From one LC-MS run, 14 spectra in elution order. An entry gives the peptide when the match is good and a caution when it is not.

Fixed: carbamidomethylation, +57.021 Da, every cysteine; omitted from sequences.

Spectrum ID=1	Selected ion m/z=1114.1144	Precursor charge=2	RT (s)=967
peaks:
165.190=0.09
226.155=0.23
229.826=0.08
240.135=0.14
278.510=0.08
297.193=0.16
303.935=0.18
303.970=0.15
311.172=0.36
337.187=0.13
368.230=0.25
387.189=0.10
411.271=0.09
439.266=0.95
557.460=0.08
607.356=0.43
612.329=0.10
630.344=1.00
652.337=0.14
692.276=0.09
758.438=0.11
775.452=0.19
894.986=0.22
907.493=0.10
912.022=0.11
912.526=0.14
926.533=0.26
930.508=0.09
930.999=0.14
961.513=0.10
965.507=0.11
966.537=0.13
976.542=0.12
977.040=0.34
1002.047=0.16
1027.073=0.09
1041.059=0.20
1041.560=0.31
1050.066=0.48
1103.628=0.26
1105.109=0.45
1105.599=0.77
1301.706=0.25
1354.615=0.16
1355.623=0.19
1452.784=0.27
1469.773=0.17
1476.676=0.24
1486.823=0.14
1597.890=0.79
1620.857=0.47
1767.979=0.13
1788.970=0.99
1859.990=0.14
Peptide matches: unassigned

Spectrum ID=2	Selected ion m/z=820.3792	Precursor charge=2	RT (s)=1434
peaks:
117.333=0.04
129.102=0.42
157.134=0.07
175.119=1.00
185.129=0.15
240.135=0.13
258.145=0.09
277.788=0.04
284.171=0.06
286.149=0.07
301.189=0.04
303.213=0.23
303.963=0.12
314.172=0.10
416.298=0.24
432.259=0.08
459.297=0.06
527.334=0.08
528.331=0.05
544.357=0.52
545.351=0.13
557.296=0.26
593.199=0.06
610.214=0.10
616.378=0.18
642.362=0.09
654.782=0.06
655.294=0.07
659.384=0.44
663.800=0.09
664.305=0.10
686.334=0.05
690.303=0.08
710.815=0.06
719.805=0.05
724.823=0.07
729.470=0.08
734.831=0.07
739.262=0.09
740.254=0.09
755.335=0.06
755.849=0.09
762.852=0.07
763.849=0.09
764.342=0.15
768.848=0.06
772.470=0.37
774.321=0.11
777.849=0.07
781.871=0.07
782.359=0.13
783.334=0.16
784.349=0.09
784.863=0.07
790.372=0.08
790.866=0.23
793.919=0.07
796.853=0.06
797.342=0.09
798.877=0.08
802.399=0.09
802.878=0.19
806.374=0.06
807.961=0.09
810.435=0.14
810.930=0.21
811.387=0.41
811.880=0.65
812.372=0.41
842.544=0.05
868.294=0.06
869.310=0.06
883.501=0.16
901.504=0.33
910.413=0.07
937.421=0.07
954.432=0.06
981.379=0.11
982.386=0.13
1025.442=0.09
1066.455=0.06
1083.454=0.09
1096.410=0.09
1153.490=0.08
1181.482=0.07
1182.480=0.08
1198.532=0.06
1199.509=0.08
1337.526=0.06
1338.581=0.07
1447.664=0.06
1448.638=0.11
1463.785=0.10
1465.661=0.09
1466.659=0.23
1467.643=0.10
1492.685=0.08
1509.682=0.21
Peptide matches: {"IAEKDEEIDQLKR with an iron(III) ion in place of three protons (+52.911 Da); the site is not settled": "90%"}
Fragment matches: y1 at 175.119 | prec-NH3++ at 811.880 | y4 at 544.357 | y5 at 659.384 | prec-H2O++ at 811.387 | y6 at 772.470 | b5 at 557.296 | y3 at 416.298 | y2 at 303.213 | b2 at 185.129 | int. EK-H2O at 240.135 | b8 M+1 at 982.386 | b8 at 981.379 | b12-NH3 at 1448.638 | b3 at 314.172 | y10++ M+1 at 664.305 | y10++ at 663.800 | y5-NH3 at 642.362 | y12++ at 763.849 | b12 at 1465.661 | int. EK at 258.145 | b9 at 1096.410 | y8 at 1083.454 | y4-NH3 at 527.334 | y9-NH3 M+1 at 1182.480 | y9-NH3 at 1181.482 | b12-NH3++ at 724.823 | y10-NH3++ at 655.294 | a2 at 157.134 | b7 at 868.294 | y8-NH3 at 1066.455 | y7 at 954.432 | y12-NH3++ at 755.335 | b11 at 1337.526 | y10-H2O++ at 654.782 | y11-NH3++ at 719.805 | b6 at 686.334

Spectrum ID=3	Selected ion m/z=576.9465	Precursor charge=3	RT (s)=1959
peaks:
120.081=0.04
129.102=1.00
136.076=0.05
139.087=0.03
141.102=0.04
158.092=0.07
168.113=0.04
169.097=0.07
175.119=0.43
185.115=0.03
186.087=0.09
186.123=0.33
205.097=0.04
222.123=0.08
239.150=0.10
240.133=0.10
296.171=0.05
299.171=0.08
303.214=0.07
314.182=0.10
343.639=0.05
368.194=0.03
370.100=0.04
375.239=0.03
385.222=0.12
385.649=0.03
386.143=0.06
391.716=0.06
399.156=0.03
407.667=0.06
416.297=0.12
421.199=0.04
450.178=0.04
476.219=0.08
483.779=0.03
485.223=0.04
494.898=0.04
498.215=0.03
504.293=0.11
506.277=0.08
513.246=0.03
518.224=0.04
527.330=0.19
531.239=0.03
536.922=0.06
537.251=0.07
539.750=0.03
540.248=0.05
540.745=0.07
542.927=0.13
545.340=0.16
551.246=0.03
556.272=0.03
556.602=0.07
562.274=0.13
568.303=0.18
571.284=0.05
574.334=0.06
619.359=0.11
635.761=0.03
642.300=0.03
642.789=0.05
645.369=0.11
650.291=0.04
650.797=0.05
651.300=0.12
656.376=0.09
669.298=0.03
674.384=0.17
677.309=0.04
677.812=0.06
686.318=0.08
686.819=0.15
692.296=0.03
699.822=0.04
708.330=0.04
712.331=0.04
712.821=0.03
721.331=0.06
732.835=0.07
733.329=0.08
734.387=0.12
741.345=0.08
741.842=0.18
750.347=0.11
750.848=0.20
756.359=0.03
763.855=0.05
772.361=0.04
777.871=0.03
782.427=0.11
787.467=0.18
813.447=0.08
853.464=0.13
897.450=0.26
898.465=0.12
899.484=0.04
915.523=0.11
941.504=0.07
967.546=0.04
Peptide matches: no peptide assigned

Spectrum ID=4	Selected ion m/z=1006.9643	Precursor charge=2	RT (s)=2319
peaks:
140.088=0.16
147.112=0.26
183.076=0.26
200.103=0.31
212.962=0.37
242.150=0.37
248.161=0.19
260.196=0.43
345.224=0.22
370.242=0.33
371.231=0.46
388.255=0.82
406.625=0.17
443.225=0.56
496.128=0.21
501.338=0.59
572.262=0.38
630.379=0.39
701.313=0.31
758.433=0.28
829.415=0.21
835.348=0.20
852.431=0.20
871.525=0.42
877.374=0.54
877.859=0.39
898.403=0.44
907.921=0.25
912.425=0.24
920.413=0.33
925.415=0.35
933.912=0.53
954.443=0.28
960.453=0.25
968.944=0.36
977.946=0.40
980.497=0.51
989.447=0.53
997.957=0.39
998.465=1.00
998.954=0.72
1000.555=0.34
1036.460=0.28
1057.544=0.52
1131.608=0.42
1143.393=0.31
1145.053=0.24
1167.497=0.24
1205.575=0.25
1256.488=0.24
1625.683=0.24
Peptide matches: {"AQKDEEKMEIQEIQLK, carrying an iron(III) ion in place of three protons (+52.911 Da) at an undetermined site": "90%"}
Fragment matches: prec-NH3++ at 998.465 | y3 at 388.255 | y4 at 501.338 | b4 at 443.225 | b14++ at 877.374 | b15++ at 933.912 | y3-NH3 at 371.231 | y14-H2O++ at 898.403 | y2 at 260.196 | y7 at 871.525 | prec-H2O++ at 997.957 | y5 at 630.379 | b5 at 572.262 | int. IQ at 242.150 | y3-H2O at 370.242 | b2 at 200.103 | b6 at 701.313 | y6 at 758.433 | y8-NH3 at 1036.460 | y1 at 147.112 | b2-NH3 at 183.076 | b8 at 960.453 | b13 at 1625.683 | y9-NH3 at 1167.497 | b7 at 829.415

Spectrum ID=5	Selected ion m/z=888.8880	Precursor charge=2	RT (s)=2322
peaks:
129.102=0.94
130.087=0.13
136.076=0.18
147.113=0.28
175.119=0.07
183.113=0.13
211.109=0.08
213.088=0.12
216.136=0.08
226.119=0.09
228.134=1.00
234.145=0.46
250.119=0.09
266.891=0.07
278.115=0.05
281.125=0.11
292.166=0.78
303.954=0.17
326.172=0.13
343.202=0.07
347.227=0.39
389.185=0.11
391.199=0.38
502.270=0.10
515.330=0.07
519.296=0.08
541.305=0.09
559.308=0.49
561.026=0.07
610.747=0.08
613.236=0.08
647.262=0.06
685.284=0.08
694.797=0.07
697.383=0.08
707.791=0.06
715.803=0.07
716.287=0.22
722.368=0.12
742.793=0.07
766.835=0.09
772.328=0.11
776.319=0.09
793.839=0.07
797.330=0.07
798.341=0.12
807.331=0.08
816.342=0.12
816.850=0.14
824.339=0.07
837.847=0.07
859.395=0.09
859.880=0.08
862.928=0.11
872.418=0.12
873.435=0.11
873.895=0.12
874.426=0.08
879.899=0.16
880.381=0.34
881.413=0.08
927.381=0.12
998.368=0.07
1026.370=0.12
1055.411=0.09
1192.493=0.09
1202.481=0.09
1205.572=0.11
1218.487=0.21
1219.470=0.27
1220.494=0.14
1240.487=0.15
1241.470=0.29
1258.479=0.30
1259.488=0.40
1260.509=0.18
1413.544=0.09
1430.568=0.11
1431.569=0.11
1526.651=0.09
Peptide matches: {"LNYKPQEEYPDLSK + an iron(III) ion in place of three protons (+52.911 Da) (site open)": "90%"}
Fragment matches: b2 at 228.134 | y1-H2O at 129.102 | int. YK at 292.166 | y5 at 559.308 | y2 at 234.145 | y10 M+1 at 1259.488 | y3 at 347.227 | b3 at 391.199 | prec-NH3++ at 880.381 | y10 at 1258.479 | y10-NH3 at 1241.470 | y1 at 147.113 | b9 at 1218.487 | Imm-Y at 136.076 | y10-H2O at 1240.487 | y1-NH3 at 130.087 | int. PDL at 326.172 | int. PD at 213.088 | y6 at 722.368 | b12++ at 772.328 | b7 at 873.435 | b11 M+1 at 1431.569 | b11 at 1430.568 | b4-NH3 at 502.270 | b11-NH3 at 1413.544 | int. PQ at 226.119 | b8 at 1055.411 | y5-H2O at 541.305 | int. NY-CO at 250.119 | y2-H2O at 216.136 | b4 at 519.296 | b2-NH3 at 211.109 | y11-NH3++ at 685.284 | b13-NH3++ at 807.331 | int. NY at 278.115

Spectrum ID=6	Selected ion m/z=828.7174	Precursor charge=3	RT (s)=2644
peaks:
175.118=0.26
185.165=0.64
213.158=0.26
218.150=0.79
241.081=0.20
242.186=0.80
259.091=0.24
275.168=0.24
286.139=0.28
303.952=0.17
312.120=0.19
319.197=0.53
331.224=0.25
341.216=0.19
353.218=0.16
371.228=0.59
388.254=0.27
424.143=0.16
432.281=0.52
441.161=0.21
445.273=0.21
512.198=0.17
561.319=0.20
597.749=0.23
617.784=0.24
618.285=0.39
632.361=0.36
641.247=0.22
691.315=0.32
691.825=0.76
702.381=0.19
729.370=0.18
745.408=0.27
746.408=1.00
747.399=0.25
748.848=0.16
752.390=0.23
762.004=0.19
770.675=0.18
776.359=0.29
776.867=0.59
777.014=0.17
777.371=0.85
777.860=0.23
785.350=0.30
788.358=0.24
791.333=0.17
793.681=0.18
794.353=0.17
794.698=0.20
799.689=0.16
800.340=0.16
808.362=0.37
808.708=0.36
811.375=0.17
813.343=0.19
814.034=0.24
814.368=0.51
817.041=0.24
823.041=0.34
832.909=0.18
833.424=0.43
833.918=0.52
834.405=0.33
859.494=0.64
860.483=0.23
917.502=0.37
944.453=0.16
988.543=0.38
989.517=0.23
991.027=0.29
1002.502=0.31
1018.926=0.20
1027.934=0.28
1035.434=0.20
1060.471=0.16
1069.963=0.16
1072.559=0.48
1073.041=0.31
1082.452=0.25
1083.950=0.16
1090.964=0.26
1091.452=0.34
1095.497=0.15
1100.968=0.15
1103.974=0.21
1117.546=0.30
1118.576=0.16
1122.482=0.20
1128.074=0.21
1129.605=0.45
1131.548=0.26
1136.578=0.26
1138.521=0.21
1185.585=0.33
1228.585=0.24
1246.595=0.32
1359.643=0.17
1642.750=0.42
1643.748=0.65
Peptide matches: {"IKELTERAEDEEEINAELTAK with an iron(III) ion in place of three protons (+52.911 Da) (unlocalised)": "90%"}
Fragment matches: y7 at 746.408 | b2 at 242.186 | y2 at 218.150 | y8 at 859.494 | b3 at 371.228 | y3 at 319.197 | y4 at 432.281 | y9 at 988.543 | y6 at 632.361 | prec-NH3+++ at 823.041 | y11 at 1246.595 | y11-H2O at 1228.585 | y5 at 561.319 | b13++ at 813.343 | y7-NH3 at 729.370 | b3-H2O at 353.218

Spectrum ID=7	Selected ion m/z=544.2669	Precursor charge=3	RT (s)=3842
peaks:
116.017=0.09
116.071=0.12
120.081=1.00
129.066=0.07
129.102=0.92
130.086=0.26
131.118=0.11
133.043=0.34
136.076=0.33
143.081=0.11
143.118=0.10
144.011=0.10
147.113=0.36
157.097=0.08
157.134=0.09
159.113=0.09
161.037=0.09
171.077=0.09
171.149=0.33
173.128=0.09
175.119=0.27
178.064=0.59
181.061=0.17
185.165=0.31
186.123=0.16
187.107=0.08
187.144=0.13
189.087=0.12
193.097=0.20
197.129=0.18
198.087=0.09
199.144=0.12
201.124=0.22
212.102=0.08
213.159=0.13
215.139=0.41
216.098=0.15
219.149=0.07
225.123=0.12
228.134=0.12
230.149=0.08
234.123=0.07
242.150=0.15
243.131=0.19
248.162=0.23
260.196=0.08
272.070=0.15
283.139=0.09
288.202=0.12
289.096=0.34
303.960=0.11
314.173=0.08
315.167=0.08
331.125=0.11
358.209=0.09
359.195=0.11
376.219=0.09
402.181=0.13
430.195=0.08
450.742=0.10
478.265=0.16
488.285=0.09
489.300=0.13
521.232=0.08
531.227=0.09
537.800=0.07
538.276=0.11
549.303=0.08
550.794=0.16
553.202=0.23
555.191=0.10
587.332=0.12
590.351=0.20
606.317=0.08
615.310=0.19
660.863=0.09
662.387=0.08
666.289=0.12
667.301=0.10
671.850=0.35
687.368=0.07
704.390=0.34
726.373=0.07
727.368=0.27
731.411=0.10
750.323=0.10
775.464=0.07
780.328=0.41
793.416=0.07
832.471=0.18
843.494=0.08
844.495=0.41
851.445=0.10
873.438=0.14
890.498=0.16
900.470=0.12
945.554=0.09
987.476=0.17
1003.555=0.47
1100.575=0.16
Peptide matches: no peptide assigned

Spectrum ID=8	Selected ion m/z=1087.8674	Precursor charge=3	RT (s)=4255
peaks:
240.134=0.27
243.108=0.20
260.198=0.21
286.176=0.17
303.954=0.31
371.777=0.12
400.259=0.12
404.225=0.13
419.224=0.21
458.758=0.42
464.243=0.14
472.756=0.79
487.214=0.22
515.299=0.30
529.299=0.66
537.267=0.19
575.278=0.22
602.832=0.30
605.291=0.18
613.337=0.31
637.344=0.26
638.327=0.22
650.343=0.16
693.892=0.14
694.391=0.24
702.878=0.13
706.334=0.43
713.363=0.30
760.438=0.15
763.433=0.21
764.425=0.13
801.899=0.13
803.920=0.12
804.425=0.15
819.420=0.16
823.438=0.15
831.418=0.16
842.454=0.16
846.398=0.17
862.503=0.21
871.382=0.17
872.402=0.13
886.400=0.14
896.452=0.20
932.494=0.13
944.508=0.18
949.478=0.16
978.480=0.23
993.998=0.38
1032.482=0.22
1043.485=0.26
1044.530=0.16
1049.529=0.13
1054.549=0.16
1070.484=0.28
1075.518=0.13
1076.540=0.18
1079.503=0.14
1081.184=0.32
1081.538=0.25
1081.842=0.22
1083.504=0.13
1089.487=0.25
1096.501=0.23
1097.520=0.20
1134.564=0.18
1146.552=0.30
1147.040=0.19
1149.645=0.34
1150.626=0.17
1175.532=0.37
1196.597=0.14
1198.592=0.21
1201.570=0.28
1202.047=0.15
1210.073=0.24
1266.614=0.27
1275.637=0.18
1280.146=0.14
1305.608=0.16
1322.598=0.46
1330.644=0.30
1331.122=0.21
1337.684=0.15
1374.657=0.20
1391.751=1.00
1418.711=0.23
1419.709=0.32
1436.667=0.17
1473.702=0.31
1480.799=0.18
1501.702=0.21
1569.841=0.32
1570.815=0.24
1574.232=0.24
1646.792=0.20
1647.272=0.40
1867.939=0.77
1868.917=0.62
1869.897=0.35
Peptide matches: {"EKNDLQLQVQSEADSLADAEERCEQLIK isolated at M+2": "80%"}
Fragment matches: b17 at 1869.897 | prec-H2O+++ at 1081.184 | y23++ at 1330.644 | y21-NH3++ at 1201.570 | y22++ at 1266.614 | b2-H2O at 240.134 | prec-NH3+++ at 1081.538 | y21++ at 1210.073 | y19++ at 1096.501 | y10++ at 638.327 | y18++ at 1032.482 | b4 at 487.214 | y2 at 260.198 | y26++ at 1501.702 | y10 at 1275.637 | y14++ at 831.418 | b7-H2O at 823.438

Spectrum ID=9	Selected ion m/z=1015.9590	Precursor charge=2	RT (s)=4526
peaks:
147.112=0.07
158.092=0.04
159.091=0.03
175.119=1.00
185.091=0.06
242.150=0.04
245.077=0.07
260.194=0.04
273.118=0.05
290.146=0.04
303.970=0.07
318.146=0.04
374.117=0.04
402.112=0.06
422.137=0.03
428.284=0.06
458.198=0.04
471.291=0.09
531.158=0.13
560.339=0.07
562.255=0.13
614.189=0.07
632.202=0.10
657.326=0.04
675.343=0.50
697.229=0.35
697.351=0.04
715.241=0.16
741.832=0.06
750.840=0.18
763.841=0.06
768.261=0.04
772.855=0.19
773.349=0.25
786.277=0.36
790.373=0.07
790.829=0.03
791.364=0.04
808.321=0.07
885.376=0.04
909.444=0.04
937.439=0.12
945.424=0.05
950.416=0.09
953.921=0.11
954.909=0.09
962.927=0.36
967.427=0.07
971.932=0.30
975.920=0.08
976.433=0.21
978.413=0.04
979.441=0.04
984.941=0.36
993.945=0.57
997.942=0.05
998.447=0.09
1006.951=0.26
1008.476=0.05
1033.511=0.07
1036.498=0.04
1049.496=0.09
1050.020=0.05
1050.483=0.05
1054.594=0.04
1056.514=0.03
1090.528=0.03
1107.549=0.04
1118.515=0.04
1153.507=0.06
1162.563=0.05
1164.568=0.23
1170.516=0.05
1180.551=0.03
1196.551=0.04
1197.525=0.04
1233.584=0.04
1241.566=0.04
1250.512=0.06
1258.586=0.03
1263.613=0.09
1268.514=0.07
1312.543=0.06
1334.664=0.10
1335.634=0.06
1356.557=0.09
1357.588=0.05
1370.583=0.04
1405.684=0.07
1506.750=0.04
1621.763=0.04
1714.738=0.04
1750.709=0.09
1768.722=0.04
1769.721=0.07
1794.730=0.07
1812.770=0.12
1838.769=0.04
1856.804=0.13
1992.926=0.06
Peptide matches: {"GTGGVDTAAVGAVFDISNADR with a calcium ion in place of two protons (+37.947 Da) (unlocalised)": "90%"}
Fragment matches: y1 at 175.119 | y6 at 675.343 | prec-H2O++ at 1006.951 | y7-NH3 at 773.349 | y11 at 1164.568 | y5 at 562.255 | b20 at 1856.804 | y8 at 937.439 | y13 at 1334.664 | y12 at 1263.613 | b15 at 1356.557 | y7 at 790.373 | y14 at 1405.684 | b4 at 273.118 | y4-NH3 at 458.198 | y6-H2O at 657.326 | y1-NH3 at 158.092 | y10 at 1107.549 | y15 at 1506.750 | b20-H2O at 1838.769 | y2 at 290.146 | y9 at 1036.498 | b14 at 1241.566 | int. AAV at 242.150 | y10-NH3 at 1090.528

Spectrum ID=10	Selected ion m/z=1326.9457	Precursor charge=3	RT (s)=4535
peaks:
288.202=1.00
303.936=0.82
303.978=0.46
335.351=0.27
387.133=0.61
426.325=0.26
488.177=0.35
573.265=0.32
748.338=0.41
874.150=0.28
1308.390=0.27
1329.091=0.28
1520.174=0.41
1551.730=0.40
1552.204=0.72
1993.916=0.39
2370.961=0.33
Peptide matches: {"CPETLFQPSFIGMESAGIHETTYNSIM[+15.9949]KCDIDIR isolated at M+2": "30%", "CPETLFQPSFIGM[+15.9949]ESAGIHETTYNSIMKCDIDIR isolated at M+2": "25%"}
These differ only in where the modification sits.
Fragment matches (first sequence): y2 at 288.202 | b3 at 387.133 | b6 at 748.338 | y16-H2O at 1993.916 | b4 at 488.177 | y23++ at 1329.091

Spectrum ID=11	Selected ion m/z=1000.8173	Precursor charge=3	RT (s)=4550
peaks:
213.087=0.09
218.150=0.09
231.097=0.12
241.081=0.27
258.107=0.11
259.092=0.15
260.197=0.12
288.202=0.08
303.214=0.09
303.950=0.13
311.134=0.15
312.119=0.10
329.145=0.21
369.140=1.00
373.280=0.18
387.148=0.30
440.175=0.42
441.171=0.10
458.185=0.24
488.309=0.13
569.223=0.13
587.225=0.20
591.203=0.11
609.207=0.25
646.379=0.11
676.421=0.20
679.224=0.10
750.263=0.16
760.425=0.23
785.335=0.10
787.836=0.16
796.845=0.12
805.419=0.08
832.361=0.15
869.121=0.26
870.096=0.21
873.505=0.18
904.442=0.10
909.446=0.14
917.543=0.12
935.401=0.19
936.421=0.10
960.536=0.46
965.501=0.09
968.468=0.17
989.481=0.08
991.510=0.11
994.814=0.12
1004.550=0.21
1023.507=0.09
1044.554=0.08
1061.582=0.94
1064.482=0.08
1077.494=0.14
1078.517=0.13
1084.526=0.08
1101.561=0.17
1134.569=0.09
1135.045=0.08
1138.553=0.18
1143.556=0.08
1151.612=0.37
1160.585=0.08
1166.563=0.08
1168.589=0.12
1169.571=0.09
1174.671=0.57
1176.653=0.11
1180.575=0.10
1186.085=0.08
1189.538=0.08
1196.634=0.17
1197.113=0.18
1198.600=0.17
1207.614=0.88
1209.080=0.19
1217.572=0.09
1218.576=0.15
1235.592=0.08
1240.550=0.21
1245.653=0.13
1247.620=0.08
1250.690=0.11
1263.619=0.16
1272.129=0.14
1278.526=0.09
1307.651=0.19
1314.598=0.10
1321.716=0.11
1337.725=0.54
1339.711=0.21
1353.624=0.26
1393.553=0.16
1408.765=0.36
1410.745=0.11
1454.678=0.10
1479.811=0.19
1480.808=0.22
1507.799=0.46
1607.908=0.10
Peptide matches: {"EEQAEPDGTEVADKAAYLTSLNSADLLK with a sodium ion in place of a proton (+21.982 Da); the site is not settled": "90%"}
Fragment matches: b3-H2O at 369.140 | y10 at 1061.582 | y23++ at 1207.614 | y11 at 1174.671 | y12 at 1337.725 | y9 at 960.536 | b4-H2O at 440.175 | y13 at 1408.765 | b3 at 387.148 | b2-H2O at 241.081 | b4 at 458.185 | y7 at 760.425 | y14 M+1 at 1480.808 | int. EQA at 329.145 | b5 at 587.225 | y25++ at 1307.651 | y14 at 1479.811 | y8 at 873.505 | y3 at 373.280 | y23-H2O++ at 1198.600 | y21++ at 1101.561 | b13 at 1393.553 | b15-H2O++ at 787.836 | y24-NH3++ at 1263.619 | b16++ at 832.361 | b2 at 259.092 | int. EQA-H2O at 311.134 | y24++ at 1272.129 | b5-H2O at 569.223 | y4 at 488.309 | a2 at 231.097 | prec-H2O+++ at 994.814 | b15++ at 796.845 | y2 at 260.197 | y6 at 646.379 | int. EQ at 258.107 | b25++ at 1314.598 | y15 at 1607.908 | int. PD at 213.087 | b12 at 1278.526 | y10-NH3 at 1044.554 | b20++ at 1064.482

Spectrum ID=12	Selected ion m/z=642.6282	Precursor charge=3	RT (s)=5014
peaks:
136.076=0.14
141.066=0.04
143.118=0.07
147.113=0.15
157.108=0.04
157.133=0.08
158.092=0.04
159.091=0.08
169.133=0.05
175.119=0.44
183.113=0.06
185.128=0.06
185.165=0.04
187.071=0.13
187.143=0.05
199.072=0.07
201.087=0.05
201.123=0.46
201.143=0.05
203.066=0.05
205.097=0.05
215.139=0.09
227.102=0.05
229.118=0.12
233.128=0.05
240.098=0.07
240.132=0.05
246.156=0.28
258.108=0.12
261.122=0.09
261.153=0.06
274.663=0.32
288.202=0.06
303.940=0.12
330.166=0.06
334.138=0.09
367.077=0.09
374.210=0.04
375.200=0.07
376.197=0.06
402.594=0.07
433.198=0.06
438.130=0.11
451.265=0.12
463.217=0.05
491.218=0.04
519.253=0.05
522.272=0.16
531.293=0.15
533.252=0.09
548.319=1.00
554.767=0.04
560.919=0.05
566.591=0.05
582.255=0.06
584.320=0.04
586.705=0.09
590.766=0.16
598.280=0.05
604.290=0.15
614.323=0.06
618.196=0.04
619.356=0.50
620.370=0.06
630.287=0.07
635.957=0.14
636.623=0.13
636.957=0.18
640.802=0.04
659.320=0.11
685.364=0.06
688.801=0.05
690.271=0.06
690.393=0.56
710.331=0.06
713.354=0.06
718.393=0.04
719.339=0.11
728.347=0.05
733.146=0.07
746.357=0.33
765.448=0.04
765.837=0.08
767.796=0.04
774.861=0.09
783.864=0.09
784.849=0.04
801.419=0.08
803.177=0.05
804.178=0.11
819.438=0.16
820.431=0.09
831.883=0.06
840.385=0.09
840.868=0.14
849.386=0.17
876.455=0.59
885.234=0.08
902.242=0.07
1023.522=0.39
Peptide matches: {"DLMELQALIDSHFEAR with a calcium ion in place of two protons (+37.947 Da) (unlocalised)": "90%"}
Fragment matches: a2 at 201.123 | y1 at 175.119 | y6 at 746.357 | y2 at 246.156 | prec-NH3+++ at 636.957 | y14++ at 849.386 | y4 at 522.272 | y15+++ at 604.290 | b14++ at 840.868 | prec-H2O+++ at 636.623 | b2 at 229.118 | y12++ at 719.339 | y5 at 659.320 | y13++ at 783.864 | y14-H2O++ at 840.385 | y13-H2O++ at 774.861 | y3 at 375.200 | y5++ at 330.166 | y12-H2O++ at 710.331 | y14+++ at 566.591 | y6-H2O at 728.347 | y1-H2O at 157.108 | y1-NH3 at 158.092

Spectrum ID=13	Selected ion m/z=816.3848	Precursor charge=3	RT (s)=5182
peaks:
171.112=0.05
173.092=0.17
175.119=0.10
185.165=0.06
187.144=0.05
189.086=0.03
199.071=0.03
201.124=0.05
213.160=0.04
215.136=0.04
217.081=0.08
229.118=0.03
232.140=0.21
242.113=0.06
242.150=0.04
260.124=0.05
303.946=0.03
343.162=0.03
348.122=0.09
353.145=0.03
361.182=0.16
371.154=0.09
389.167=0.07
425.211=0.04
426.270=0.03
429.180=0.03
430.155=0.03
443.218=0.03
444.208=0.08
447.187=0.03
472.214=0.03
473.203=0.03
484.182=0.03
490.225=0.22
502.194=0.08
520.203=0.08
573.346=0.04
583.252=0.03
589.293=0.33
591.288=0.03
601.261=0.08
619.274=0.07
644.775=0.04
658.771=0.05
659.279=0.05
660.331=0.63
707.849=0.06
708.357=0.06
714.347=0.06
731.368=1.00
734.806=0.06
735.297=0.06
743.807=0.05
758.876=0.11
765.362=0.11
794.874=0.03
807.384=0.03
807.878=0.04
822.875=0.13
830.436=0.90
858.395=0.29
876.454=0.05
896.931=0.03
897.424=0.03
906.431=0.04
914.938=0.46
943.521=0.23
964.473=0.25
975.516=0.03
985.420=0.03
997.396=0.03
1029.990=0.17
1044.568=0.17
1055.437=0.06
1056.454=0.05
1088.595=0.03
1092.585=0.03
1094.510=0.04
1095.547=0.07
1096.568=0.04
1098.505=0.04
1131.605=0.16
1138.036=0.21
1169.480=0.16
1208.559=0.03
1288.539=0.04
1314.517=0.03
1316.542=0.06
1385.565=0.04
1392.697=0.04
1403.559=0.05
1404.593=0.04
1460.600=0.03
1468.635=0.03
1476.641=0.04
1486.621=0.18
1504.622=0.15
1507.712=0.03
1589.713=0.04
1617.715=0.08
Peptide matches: {"TASEMVLADDNFSTIVAAVEEGR + a sodium ion in place of a proton (+21.982 Da) (site open)": "90%"}
Fragment matches: y7 at 731.368 | y8 at 830.436 | y6 at 660.331 | y17++ at 914.938 | y5 at 589.293 | y16++ at 858.395 | y18++ at 964.473 | y9 at 943.521 | y4 at 490.225 | y21++ at 1138.036 | y2 at 232.140 | b14-H2O at 1486.621 | y19++ at 1029.990 | y10 at 1044.568 | b2 at 173.092 | b11 at 1169.480 | y11 at 1131.605 | y3 at 361.182 | b14 at 1504.622 | y15++ at 822.875 | y1 at 175.119 | b4-H2O at 371.154 | int. SEM at 348.122 | b5-H2O at 502.194 | b6-H2O at 601.261 | int. SE at 217.081 | b15 at 1617.715 | b5 at 520.203 | b6 at 619.274 | b4 at 389.167 | b7-H2O at 714.347 | b12 at 1316.542 | b10 at 1055.437 | b3-H2O at 242.113 | int. VL-CO at 185.165 | int. VA at 171.112 | b3 at 260.124 | int. VE-CO at 201.124 | int. VAA at 242.150 | b13-H2O at 1385.565 | y20++ at 1094.510 | int. VL at 213.160 | a15 at 1589.713 | y17-NH3++ at 906.431 | int. ST at 189.086 | int. SE-H2O at 199.071 | y4-NH3 at 473.203 | int. VE at 229.118 | int. SEMV at 447.187 | y4-H2O at 472.214

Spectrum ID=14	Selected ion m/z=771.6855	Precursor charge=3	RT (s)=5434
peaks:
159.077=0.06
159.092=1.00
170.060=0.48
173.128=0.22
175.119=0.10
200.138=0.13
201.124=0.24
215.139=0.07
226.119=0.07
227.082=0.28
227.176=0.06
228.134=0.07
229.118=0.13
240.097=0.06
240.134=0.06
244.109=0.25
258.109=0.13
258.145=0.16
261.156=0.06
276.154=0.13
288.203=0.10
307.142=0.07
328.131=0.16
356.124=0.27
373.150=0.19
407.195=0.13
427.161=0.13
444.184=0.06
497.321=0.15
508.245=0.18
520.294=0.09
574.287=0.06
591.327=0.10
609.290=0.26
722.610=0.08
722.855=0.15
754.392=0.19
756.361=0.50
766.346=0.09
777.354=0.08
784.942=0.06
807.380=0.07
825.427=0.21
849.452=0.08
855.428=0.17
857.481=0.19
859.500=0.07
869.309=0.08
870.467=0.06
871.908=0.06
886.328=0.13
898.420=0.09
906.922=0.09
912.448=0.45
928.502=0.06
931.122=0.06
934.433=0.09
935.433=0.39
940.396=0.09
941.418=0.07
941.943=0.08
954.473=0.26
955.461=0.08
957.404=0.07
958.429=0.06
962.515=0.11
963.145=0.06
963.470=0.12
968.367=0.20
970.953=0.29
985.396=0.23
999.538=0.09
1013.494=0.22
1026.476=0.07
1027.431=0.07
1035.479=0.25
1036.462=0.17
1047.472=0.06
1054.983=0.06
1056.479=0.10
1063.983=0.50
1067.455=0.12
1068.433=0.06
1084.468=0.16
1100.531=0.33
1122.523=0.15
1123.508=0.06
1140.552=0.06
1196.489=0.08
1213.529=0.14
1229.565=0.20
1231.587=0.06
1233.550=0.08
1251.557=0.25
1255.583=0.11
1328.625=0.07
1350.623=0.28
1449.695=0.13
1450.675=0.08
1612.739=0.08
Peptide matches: unidentified

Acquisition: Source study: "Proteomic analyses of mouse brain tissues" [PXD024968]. Sample species: Mus musculus. The protein sample was treated with trypsin for digestion. MS/MS on Q Exactive HF, fragmentation by HCD.